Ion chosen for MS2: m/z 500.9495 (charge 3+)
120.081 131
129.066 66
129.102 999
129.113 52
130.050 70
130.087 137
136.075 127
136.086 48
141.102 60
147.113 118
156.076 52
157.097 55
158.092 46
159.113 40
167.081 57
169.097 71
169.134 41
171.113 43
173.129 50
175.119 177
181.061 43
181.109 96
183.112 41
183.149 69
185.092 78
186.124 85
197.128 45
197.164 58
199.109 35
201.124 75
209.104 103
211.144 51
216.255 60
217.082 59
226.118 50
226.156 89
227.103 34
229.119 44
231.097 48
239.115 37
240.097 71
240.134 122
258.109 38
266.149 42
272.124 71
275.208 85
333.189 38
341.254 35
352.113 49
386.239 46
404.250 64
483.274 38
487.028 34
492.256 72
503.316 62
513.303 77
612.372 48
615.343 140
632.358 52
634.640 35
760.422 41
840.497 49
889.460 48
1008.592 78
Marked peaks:
- 147.113: y1 +K
- 275.208: y2 +K
- 404.250: y3 +E
- 503.316: y4 +V
- 632.358: y5 +E
- 760.422: y6 +Q
- 889.460: y7 +E
- 341.254: b3 +KIV
- 513.303: b5 +DG
- 612.372: b6 +V
- 129.102: y1-H2O
- 130.087: y1-NH3
- 386.239: y3-H2O
Possible sequences: {"KIVDGVEQEVEKK": "firm"}
Modified residues: none
Elemental formula: C65H113N17O23
Calculated mass: 1499.8195 Da
Share of listed intensity explained: 36%
Cleavages seen: 9 of 12
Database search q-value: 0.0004
Measured neutral mass: 1499.827 Da

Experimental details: Sample details: material: conidial surface peptides (trypsin shaving); medium: potato dextrose agar. Digestion was done with trypsin. Source instrument: Q Exactive HF.